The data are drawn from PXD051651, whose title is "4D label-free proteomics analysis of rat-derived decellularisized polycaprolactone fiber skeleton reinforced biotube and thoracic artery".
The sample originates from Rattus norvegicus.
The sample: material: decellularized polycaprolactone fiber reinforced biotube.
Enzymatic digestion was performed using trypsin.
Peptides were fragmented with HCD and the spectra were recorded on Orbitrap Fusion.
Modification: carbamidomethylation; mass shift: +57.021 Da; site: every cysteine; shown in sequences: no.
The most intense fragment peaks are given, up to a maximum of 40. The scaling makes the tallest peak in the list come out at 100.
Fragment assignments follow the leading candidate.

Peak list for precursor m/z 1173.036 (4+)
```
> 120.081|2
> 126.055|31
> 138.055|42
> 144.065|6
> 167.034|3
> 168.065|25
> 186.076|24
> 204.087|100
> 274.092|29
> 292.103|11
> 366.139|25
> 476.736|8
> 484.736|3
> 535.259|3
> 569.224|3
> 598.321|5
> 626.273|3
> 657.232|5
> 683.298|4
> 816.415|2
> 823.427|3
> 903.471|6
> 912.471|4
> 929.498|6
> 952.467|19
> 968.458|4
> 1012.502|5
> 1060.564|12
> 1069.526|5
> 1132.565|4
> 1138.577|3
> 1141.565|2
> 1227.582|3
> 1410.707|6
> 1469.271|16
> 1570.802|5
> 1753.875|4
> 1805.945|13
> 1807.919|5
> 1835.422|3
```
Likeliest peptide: no reliable match